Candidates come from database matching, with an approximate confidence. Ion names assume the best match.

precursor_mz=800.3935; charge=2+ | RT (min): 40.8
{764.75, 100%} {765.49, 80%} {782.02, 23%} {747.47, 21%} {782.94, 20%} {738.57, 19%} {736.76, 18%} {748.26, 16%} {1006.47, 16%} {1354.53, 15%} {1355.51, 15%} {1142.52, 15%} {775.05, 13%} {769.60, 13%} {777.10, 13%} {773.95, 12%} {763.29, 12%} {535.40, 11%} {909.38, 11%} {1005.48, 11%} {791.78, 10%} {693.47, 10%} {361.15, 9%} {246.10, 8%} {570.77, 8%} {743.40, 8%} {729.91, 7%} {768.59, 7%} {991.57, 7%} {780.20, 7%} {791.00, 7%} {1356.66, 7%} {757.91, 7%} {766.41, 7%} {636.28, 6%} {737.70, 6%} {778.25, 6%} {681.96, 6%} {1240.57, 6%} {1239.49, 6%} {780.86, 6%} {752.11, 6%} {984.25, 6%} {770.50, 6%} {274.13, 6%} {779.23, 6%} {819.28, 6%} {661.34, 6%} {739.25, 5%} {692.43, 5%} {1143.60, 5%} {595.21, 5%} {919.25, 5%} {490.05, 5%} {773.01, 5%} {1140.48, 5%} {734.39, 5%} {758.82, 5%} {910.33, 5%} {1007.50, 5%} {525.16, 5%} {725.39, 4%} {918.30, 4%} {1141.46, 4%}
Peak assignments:
246.10,y2 +VK
361.15,y3 +D
819.28,y7
1005.48,y9 +SV
1142.52,y10 +H
636.28,y11(2+) +E
595.21,b5
909.38,b8 +SVQ
535.40,b9(2+) +C(cam)
1140.48,b10 +A
570.77,b10(2+)
1239.49,b11 +V
1354.53,b12 +D
763.29,b7-H2O
910.33,b8+i
1143.60,y10+i
1355.51,b12+i
First choice: (cam)-SALEHSVQC(cam)AVDVK
Match confidence: 0.65
Measured neutral mass: 1598.772 Da

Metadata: The sample: material: liver. Digested with trypsin. Spectra were acquired by CID fragmentation. Fragment tolerance: 0.5 m/z.